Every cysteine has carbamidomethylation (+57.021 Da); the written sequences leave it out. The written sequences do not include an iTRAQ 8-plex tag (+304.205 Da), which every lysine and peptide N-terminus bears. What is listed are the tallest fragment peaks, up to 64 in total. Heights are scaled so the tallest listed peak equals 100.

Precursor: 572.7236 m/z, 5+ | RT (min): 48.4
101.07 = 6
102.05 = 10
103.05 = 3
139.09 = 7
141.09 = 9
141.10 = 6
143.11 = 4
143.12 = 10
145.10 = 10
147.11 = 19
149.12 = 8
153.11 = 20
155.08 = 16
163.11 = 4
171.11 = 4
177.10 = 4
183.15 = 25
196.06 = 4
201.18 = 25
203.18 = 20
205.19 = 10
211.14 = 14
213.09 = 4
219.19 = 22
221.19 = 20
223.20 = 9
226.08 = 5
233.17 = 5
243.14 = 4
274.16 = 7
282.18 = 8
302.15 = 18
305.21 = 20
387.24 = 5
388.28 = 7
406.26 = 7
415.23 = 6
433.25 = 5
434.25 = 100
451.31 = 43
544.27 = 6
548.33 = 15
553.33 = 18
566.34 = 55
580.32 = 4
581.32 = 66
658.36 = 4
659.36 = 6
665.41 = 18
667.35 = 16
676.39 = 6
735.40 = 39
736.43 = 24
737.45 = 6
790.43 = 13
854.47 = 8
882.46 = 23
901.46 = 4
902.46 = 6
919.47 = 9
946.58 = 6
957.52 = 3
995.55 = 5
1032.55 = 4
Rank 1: EFPGFLENQKDPLAVDK
Conf.: secure, 99%
Other candidates: none
Mods: only the fixed ones; Elemental formula: C110[13C]21H207N30[15N]3O37; Intensity explained: 63%; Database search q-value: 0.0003; Precursor neutral mass: 2858.582 Da; Residues the ladder does not order: P3-G4, E7-D11, P12-A14
Assigned peaks: y1+ (451.31), y2+ (566.34), y3+ (665.41), y6+ (946.58), b1+ (434.25), b2+ (581.32), b4+ (735.40), b5+ (882.46), b6+ (995.55), b11++ (957.52), y2-H2O+ (548.33), a1+ (406.26), a2+ (553.33), a5+ (854.47), internal AV-CO (143.12), internal PG (155.08), internal AV (171.11), internal PL-CO (183.15), internal PL (211.14), internal DP (213.09), internal PLA (282.18), internal FPG (302.15), internal PGFL (415.23), internal QKD (676.39), internal NQKD (790.43), imm. Q (101.07), imm. E (102.05), intact tag (305.21)

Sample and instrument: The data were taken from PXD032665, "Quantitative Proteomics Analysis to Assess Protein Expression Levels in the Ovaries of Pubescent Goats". Species of origin: Capra hircus. Recorded for this sample: strain: Anhui white goat; material: ovary; itraq mix: prepubertal and pubertal ovaries. Cleaved with trypsin. Mass spectrometer used: Q Exactive HF.